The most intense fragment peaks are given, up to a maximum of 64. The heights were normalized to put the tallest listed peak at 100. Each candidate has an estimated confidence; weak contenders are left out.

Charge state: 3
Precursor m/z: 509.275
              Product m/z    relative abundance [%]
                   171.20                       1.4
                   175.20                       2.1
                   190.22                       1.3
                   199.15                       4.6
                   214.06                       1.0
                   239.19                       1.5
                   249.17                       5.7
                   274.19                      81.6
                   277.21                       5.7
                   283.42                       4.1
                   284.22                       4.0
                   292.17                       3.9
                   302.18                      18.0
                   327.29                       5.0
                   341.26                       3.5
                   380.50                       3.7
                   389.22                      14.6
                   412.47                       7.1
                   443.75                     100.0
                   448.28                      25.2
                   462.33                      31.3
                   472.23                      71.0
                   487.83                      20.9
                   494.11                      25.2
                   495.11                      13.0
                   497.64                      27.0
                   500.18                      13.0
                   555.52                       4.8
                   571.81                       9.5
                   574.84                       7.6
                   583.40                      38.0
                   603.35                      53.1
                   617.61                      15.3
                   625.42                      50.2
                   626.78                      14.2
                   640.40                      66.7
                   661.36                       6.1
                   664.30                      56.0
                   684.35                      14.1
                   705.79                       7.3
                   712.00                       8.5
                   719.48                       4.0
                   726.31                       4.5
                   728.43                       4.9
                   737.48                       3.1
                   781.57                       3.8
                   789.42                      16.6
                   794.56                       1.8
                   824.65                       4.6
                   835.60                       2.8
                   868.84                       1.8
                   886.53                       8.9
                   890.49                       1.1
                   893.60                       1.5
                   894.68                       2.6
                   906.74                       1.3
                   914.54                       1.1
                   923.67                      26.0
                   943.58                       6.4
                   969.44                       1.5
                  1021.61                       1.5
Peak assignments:
m/z 175.20: y1
m/z 274.19: y2
m/z 292.17: b6(2+)
m/z 302.18: y5(2+)
m/z 327.29: b3
m/z 389.22: y3
m/z 443.75: y7(2+)
m/z 462.33: b9(2+)
m/z 472.23: y8(2+)
m/z 583.40: b6
m/z 603.35: y5
m/z 626.78: b12(2+)
m/z 640.40: b7
m/z 719.48: b8-H2O
m/z 737.48: b8
m/z 789.42: y6
m/z 886.53: y7
m/z 923.67: b9
m/z 943.58: y8
Putative peptide: KVVNAAGPWVDDVR
P(correct): 0.99
Other candidates: -
Modifications: none
Formula: C68H108N20O20
Monoisotopic mass: 1524.8049 Da
Matched intensity: 60%
Bond coverage: 8 of 13
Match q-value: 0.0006
Protein: Aerobic glycerol-3-phosphate dehydrogenase (glpD, Q99UH2)
Residues: 225-238
Measured neutral mass: 1524.803 Da
Order taken from the database: K1-V3, N4-A6, V10-D11

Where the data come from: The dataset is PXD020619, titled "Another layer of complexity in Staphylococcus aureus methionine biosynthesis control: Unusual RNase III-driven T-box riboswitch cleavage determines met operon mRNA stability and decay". This sample is of Staphylococcus aureus subsp. aureus str. Newman origin. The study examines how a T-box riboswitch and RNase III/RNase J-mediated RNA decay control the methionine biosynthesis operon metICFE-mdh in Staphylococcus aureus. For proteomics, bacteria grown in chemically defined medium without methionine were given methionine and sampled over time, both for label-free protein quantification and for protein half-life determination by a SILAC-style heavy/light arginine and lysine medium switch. The sample: strain: Newman; material: cells; medium: chemically defined medium without methionine; treatment: methionine addition after methionine deprivation; dose: 10 mM methionine. Peptides were produced with trypsin as the protease. Low-resolution MS/MS; allow 0.5 m/z on fragment masses.